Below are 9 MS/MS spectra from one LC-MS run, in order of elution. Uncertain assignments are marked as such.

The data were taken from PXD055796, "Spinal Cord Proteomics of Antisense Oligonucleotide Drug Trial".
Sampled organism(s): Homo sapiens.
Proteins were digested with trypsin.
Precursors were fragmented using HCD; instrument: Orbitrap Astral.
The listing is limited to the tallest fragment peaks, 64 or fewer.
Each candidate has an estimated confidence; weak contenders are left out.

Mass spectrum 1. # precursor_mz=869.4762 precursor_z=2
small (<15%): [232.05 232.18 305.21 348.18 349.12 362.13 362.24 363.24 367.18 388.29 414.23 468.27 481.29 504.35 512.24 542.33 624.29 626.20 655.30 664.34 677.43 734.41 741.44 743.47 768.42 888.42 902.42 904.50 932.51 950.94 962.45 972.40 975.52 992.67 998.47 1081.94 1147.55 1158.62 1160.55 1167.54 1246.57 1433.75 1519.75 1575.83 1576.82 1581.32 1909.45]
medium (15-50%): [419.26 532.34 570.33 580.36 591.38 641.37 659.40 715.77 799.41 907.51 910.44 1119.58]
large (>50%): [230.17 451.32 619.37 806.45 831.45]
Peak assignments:
- 451.32: y1 +K(tmtpro)
- 580.36: y2 +E
- 806.45: y4 +PE
- 907.51: y5 +T
- 1119.58: y7 +PD
- 362.24: b1 +(tmtpro)-G
- 419.26: b2 +G
- 532.34: b3 +L
- 619.37: b4 +S
- 831.45: b6 +PD
- 932.51: b7 +T
- 504.35: a3
- 591.38: a4
- 904.50: a7
- 305.21: intact tag
Proposed sequence: (tmtpro)-GGLSPDTPEEK(tmtpro) [99%]
PTMs: a TMTpro tag on the N-terminus and a TMTpro tag on K11; Monoisotopic mass: 1736.9442 Da; Taxon: Homo sapiens; Termini: one end was not made by the enzyme; Stretches of unproven order: P5-D6, P8-E9

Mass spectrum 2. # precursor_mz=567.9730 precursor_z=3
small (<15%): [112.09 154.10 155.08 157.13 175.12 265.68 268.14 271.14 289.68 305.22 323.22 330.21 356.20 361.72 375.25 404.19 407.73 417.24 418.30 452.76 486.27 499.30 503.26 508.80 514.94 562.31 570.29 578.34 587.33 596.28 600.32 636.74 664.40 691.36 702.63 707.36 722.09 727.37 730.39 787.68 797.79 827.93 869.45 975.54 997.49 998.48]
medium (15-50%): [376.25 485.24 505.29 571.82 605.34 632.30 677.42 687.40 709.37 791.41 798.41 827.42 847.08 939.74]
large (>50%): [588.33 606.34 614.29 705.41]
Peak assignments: -
Proposed sequence: none found

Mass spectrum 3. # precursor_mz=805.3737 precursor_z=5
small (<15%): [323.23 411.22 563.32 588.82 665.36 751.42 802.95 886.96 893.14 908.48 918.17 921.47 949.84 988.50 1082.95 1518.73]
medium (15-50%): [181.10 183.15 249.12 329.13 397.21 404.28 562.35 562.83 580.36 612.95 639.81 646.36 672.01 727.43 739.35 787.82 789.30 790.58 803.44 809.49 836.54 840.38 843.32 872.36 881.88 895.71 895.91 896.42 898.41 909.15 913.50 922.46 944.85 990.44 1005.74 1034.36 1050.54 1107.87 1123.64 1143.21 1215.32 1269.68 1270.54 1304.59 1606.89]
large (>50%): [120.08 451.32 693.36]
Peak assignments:
- 451.32: y1 +K(tmtpro)
- 580.36: y2 +E
- 727.43: y3 +F
- 913.50: y5 +GE
- 1123.64: y7 +PI
- 646.36: y9++ +PA
- 404.28: b1 +(tmtpro)-V
- 693.36: b3 +C(cam)E
- 921.47: b5 +LD
- 562.35: y2-H2O
- 665.36: a3
- 329.13: C(cam)PA internal
- 397.21: PIGE internal
- 120.08: immonium F
Proposed sequence: (tmtpro)-VC(cam)ELDENNTPM(ox)C(cam)VC(cam)QDPTSC(cam)PAPIGEFEK(tmtpro) picked at isotope +1 [45%]; (tmtpro)-VC(cam)ELDENNTP(ox)MC(cam)VC(cam)QDPTSC(cam)PAPIGEFEK(tmtpro) picked at isotope +1 [20%]; (tmtpro)-VC(cam)ELDENNTPMC(cam)VC(cam)QDP(ox)TSC(cam)PAPIGEFEK(tmtpro) picked at isotope +1 [20%]

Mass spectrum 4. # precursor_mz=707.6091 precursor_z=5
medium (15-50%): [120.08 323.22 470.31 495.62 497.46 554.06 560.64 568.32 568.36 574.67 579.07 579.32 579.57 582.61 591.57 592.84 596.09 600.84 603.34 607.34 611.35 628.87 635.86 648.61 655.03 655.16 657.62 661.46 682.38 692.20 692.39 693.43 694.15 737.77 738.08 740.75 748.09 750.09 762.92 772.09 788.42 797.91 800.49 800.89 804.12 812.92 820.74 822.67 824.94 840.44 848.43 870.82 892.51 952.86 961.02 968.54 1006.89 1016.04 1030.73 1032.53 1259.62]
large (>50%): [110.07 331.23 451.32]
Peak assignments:
- 451.32: y1 +K(tmtpro)
- 661.46: y3 +PL
- 331.23: y3++
- 470.31: b3++ +(tmtpro)-AMK(tmtpro)
- 568.36: b5++ +PV
- 692.39: b13+++
- 738.08: b14+++ +H
- 110.07: immonium H
Proposed sequence: (tmtpro)-AMK(tmtpro)PVETHSLQMLHTILSTGSPLK(tmtpro) picked at isotope +2 [30%]

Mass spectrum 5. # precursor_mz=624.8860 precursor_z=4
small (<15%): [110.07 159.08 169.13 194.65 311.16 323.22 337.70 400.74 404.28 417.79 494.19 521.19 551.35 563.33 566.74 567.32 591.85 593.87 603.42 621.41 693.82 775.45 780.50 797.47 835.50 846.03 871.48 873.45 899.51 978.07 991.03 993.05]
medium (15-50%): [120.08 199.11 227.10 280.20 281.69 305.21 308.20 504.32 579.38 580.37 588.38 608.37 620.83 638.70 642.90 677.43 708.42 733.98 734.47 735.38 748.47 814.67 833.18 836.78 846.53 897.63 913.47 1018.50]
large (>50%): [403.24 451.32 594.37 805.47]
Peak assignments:
- 451.32: y1 +K(tmtpro)
- 579.38: y2 +Q
- 708.42: y3 +E
- 805.47: y4 +P
- 403.24: y4++
- 404.28: b1 +(tmtpro)-V
- 551.35: b2 +F
- 608.37: b3 +G
- 594.37: b5++ +FK(tmtpro)
- 642.90: b6++ +P
- 846.03: b10++
- 580.37: a3
- 308.20: PPI internal
- 677.43: FK(tmtpro)P internal
- 120.08: immonium F
- 305.21: intact tag
- 846.53: b10++ 13C
Proposed sequence: (tmtpro)-VFGFK(tmtpro)PPIPVPEQK(tmtpro) picked at isotope +1 [99%]
PTMs: a TMTpro tag on the N-terminus, a TMTpro tag on K5 and a TMTpro tag on K14; Monoisotopic mass: 2494.5133 Da; Taxon: Homo sapiens; Stretches of unproven order: F4-K5, P7-V10

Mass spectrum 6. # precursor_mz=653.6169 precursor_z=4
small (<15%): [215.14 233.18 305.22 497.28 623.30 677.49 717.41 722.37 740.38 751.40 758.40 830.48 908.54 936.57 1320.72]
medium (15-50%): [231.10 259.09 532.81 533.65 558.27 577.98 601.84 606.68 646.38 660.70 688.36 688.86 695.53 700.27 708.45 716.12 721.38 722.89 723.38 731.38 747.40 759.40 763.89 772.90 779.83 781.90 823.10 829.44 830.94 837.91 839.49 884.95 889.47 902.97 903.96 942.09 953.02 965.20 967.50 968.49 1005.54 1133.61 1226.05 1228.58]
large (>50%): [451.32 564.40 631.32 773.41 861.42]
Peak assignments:
- 451.32: y1 +K(tmtpro)
- 564.40: y2 +I
- 677.49: y3 +L
- 631.32: b8++
- 731.38: b10++ +LS
- 781.90: b11++ +T
- 902.97: b13++ +IE
- 967.50: b14++ +E
- 759.40: b4-NH3
- 722.37: b10-H2O++
- 772.90: b11-H2O++
- 829.44: b12-H2O++
- 773.41: b11-H2O++ 13C
Proposed sequence: (tmtpro)-ERGEEQVELSTIEELIK(tmtpro) picked at isotope +1 [90%]
PTMs: a TMTpro tag on the N-terminus and a TMTpro tag on K17; Monoisotopic mass: 2609.4409 Da; Taxon: Homo sapiens; Stretches of unproven order: E1-E8, L9-S10, I12-E13

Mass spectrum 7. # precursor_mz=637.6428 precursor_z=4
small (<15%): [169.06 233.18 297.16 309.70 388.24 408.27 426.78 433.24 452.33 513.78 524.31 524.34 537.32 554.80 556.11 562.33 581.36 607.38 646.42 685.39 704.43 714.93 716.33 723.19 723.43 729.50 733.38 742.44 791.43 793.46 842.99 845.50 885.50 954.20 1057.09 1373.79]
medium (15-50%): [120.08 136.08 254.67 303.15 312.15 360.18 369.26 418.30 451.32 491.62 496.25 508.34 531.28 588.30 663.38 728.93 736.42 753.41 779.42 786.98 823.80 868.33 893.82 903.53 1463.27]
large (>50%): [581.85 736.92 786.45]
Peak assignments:
- 451.32: y1 +K(tmtpro)
- 508.34: y2 +G
- 254.67: y2++
- 524.34: b4++
- 581.85: b5++ +D
- 663.38: b6++ +Y
- 736.92: b7++ +F
- 786.45: b8++ +V
- 842.99: b9++ +L
- 312.15: PVD internal
- 120.08: immonium F
- 136.08: immonium Y
Proposed sequence: (tmtpro)-NK(tmtpro)PVDYFVLILQGK(tmtpro) picked at isotope +1 [99%]
PTMs: a TMTpro tag on the N-terminus, a TMTpro tag on K2 and a TMTpro tag on K14; Monoisotopic mass: 2545.5454 Da; Taxon: Homo sapiens; Stretches of unproven order: N1-V4, I10-Q12

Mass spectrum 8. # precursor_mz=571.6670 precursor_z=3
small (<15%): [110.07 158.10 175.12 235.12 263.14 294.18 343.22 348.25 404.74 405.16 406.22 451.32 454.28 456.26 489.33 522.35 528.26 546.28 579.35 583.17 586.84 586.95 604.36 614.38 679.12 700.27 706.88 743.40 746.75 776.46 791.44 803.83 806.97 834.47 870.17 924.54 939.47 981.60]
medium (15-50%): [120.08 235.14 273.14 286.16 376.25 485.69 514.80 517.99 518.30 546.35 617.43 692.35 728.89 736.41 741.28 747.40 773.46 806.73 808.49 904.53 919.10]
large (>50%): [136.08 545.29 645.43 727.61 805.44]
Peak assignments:
- 175.12: y1 +R
- 545.29: y4 +PC(cam)L
- 273.14: y4++
- 692.35: y5 +F
- 805.44: y6 +L
- 376.25: b1 +(tmtpro)-A
- 489.33: b2 +L
- 546.35: b3 +G
- 645.43: b4 +V
- 808.49: b5 +Y
- 158.10: y1-NH3
- 528.26: y4-NH3
- 348.25: a1
- 617.43: a4
- 235.14: VY-CO internal
- 263.14: VY internal
- 405.16: FPC(cam) internal
- 120.08: immonium F
- 136.08: immonium Y
Proposed sequence: (tmtpro)-ALGVYVLFPC(cam)LR picked at isotope +1 [99%]
PTMs: a TMTpro tag on the N-terminus and carbamidomethylation on C10; Monoisotopic mass: 1710.9816 Da; Taxon: Homo sapiens; Stretches of unproven order: P9-L11

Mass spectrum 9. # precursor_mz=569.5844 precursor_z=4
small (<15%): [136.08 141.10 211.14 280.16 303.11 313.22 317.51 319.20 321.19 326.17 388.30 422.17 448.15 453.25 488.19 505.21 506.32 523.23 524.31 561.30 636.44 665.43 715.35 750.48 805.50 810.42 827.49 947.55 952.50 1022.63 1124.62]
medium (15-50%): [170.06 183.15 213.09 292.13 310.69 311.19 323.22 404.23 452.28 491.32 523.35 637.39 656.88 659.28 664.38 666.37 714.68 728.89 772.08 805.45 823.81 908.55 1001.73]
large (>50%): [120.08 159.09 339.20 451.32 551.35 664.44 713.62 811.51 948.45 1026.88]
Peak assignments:
- 451.32: y1 +K(tmtpro)
- 637.39: y2 +W
- 319.20: y2++
- 750.48: y3 +I
- 452.28: b1 +(tmtpro)-F
- 551.35: b2 +V
- 664.44: b3 +I
- 811.51: b4 +F
- 908.55: b5 +P
- 310.69: y2-NH3++
- 523.35: a2
- 636.44: a3
- 326.17: PDI internal
- 339.20: PIQ internal
- 120.08: immonium F
- 136.08: immonium Y
- 159.09: immonium W
- 311.19: y2-NH3++ 13C
Proposed sequence: (tmtpro)-FVIFPIQYPDIWK(tmtpro) picked at isotope +1 [99%]
PTMs: a TMTpro tag on the N-terminus and a TMTpro tag on K13; Monoisotopic mass: 2273.3109 Da; Taxon: Homo sapiens; Stretches of unproven order: I6-D10